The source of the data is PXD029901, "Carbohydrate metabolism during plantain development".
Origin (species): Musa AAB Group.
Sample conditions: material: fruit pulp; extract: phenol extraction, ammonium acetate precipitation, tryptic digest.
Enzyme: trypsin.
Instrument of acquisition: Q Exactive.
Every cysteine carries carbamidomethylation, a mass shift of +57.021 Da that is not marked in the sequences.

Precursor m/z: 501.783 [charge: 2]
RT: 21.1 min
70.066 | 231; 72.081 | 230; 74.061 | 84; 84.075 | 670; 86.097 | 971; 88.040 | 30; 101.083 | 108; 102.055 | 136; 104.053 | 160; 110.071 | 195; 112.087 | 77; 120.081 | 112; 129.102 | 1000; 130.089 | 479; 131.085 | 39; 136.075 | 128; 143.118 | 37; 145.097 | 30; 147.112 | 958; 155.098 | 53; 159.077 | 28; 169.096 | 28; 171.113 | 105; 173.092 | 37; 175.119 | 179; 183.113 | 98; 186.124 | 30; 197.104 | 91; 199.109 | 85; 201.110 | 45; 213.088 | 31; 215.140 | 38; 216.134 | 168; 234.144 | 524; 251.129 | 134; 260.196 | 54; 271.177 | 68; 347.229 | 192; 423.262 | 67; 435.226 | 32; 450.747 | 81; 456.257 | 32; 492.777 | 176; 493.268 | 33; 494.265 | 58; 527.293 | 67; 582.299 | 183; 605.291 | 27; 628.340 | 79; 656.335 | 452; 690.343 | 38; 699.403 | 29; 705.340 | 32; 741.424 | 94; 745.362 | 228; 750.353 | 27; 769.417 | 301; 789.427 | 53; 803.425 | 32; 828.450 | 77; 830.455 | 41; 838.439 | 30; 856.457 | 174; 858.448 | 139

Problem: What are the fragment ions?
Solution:
ion	m/z
y1-H2O	129.102
immonium L/I	86.097
y1	147.112
y2	234.144
b6	656.335
b7	769.417
y3	347.229
p-H2O²⁺	492.777
b8	856.457
y2-H2O	216.134
immonium E	102.055
a7	741.424
b2-NH3	197.104
a6	628.340
a8	828.450
immonium R-NH3	112.087
b5	527.293
y7	789.427
p-NH3²⁺	493.268
b4	456.257
b8-H2O	838.439

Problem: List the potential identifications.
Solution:
#1 GRIEAELSK | 0.99

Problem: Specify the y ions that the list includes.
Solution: y1, y2, y3 and y7.

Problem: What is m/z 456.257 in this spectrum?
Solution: The peak at m/z 456.257 belongs to b4, i.e. the first 4 residues (GRIE), charge 1+.